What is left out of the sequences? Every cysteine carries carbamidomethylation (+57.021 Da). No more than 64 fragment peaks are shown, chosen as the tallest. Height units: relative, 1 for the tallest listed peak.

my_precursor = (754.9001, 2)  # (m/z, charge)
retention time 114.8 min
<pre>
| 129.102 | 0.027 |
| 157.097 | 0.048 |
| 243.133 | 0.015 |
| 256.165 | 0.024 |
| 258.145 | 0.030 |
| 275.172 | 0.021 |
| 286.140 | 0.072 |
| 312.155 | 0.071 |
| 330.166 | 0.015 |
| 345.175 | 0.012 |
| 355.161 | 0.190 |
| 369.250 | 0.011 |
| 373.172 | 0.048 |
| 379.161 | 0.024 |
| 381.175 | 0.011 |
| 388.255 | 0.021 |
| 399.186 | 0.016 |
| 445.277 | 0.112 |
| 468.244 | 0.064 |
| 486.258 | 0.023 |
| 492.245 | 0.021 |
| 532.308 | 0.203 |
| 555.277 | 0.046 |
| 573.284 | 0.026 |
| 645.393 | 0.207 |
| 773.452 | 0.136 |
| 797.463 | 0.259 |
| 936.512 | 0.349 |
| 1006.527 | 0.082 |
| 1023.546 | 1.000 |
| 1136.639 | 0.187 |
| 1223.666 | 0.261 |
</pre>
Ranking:
1) [Carbamyl]-LESLSYQLSGLQK, high
Modified residues: carbamylation on the N-terminus
Formula: C66H109N17O23
Monoisotopic mass: 1507.7882 Da
Precursor mass error: -1.7 ppm
Matched intensity: 91%
Cleavages seen: 11 of 12
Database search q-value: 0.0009
Observed mass: 1507.786 Da
Order not fixed by the main ion series: Q12-K13
Fragment annotation: 275.172 y2 | 388.255 y3 | 445.277 y4 | 532.308 y5 | 645.393 y6 | 773.452 y7 | 936.512 y8 | 1023.546 y9 | 1136.639 y10 | 1223.666 y11 | 157.097 b1 | 286.140 b2 | 373.172 b3 | 486.258 b4 | 573.284 b5 | 1006.527 y9-NH3 | 355.161 b3-H2O | 468.244 b4-H2O | 555.277 b5-H2O | 129.102 a1 | 258.145 a2 | 345.175 a3 | 312.155 ESL-H2O internal | 330.166 ESL internal | 379.161 SYQ internal | 492.245 LSYQ internal

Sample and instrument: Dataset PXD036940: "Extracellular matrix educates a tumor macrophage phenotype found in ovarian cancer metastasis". Sample: Homo sapiens. Sample conditions: clinical group: ovarian cancer metastasis; extract: ECM enrichment, urea solubilization, trypsin digest. The digestion used trypsin. Analysis was carried out on Q Exactive.